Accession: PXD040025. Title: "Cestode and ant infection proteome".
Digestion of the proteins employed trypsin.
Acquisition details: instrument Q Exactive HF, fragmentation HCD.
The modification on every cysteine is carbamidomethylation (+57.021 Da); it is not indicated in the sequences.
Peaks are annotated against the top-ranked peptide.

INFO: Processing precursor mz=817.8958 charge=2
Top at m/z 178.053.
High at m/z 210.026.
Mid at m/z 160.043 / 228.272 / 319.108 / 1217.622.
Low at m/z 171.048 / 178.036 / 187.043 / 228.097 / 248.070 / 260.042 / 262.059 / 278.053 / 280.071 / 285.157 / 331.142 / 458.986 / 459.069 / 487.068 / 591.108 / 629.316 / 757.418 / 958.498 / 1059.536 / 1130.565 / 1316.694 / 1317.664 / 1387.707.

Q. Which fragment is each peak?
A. y(6)+ = 757.418, y(8)+ +SN = 958.498, y(9)+ +T = 1059.536, y(10)+ +A = 1130.565, y(11)+ +S = 1217.622, y(12)+ +V = 1316.694, y(13)+ +A = 1387.707, b(2)+ +SC = 248.070, b(3)+ +A = 319.108, int CAV = 331.142

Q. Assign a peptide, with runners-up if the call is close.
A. SCAVSATSNPEEVRK - 99%

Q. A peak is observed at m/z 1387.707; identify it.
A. The m/z 1387.707 peak is y(13)+, meaning the last 13 residues (AVSATSNPEEVRK), charge 1+.

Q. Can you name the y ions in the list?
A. y6, y8, y9, y10, y11, y12 and y13.

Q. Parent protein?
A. Stress-induced-phosphoprotein 1 (LOC112453749, A0A6J1PMT0, Temnothorax curvispinosus), residues 472 to 486 (not unique: other genes encoding it, 1).

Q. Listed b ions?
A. b2 and b3.